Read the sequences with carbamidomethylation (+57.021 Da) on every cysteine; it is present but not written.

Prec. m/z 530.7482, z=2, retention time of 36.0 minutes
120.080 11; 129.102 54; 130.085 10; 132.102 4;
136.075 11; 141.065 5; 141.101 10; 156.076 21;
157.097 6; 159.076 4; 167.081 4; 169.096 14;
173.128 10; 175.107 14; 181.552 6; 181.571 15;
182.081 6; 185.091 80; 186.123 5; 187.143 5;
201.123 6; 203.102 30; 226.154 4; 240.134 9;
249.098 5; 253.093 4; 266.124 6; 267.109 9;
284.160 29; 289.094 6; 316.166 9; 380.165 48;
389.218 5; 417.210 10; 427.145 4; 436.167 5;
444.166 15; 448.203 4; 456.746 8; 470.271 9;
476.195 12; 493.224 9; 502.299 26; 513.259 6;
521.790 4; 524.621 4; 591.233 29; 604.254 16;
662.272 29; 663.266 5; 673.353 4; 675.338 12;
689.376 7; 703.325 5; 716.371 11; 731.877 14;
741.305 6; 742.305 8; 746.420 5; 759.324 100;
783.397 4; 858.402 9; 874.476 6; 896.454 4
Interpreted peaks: 156.076 [y1]; 444.166 [y3]; 591.233 [y4]; 662.272 [y5]; 759.324 [y6]; 380.165 [y6 2+]; 203.102 [b2]; 266.124 [y2-H2O]; 267.109 [y2-NH3]; 742.305 [y6-NH3]; 185.091 [b2-H2O]; 284.160 [b3-H2O]; 175.107 [a2]; 141.101 [internal PA-CO]; 169.096 [internal PA]; 173.128 [internal TV-CO]; 201.123 [internal TV]; 289.094 [internal CQ]; 316.166 [internal PAF]; 436.167 [internal FCQ]; 476.195 [internal PAFC]; 604.254 [internal PAFCQ]; 120.080 [imm F]
Proposed peptides:
#1 TTVPAFCQH, probability 99%
Modified residues: only the fixed ones
Theoretical neutral mass: 1059.4808 Da
Precursor mass error: +1.0 ppm
Intensity explained: 60%
Bond coverage: 6 of 8
From protein: Protein EFR3 homolog B (EFR3B, Q9Y2G0)
Neutral mass: 1059.482 Da
Cleavage: one end was not made by the enzyme

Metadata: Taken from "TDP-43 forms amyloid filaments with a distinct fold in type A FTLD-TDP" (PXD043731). Sampled organism(s): Homo sapiens. The protein sample was treated with chymotrypsin for digestion. Which instrument and fragmentation? Orbitrap Eclipse and HCD.